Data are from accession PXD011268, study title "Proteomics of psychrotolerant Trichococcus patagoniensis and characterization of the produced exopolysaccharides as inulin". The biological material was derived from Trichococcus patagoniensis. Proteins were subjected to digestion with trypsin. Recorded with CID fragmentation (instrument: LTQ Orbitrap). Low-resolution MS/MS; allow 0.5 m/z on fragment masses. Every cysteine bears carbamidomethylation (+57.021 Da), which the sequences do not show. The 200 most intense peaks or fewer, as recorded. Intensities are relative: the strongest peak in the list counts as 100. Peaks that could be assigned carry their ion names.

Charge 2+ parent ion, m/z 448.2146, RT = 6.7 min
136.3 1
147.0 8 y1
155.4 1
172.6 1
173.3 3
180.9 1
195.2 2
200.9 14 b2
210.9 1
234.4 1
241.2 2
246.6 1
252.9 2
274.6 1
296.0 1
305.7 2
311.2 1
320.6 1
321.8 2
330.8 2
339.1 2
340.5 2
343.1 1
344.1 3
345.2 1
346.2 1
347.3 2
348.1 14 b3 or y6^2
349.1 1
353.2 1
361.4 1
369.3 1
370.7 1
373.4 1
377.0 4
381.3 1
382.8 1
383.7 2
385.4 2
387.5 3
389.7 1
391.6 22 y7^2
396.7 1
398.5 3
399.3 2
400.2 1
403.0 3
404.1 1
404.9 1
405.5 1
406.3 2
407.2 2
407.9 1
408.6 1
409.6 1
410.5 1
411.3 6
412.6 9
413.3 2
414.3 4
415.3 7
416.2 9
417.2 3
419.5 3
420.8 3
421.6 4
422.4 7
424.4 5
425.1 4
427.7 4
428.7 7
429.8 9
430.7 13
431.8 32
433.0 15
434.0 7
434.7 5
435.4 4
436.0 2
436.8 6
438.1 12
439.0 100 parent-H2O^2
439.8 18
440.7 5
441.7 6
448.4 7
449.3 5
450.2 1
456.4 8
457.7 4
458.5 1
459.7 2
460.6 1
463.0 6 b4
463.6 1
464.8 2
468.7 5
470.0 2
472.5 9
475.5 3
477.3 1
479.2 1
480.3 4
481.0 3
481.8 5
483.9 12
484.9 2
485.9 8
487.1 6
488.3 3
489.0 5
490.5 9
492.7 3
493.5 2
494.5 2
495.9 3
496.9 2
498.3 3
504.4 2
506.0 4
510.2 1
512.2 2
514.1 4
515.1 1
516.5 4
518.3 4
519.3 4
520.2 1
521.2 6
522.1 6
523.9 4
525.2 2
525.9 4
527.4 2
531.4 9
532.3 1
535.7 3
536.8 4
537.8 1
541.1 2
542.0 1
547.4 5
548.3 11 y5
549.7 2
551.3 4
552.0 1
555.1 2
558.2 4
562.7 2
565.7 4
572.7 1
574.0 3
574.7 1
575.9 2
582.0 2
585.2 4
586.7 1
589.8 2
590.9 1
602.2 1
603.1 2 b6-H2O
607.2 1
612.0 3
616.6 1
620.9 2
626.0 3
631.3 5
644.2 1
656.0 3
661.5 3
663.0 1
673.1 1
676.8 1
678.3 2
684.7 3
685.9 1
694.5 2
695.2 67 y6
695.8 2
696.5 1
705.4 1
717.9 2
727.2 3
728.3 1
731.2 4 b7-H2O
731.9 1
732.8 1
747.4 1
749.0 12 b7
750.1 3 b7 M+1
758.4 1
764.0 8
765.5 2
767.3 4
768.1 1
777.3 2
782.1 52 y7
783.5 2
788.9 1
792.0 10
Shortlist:
1. LSM[+15.9949]DSAQK (0.98)
Modified residues: oxidation on M3
Molecular formula: C35H62N10O15S
Precursor error: +3.3 ppm
Bond coverage: 5 of 7
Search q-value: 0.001
Protein: PTS system mannose-specific EIIAB component (C8U37_10881, A0A2T5IL11)
Location: 106-113
Order not shown by the fragments: S5-Q7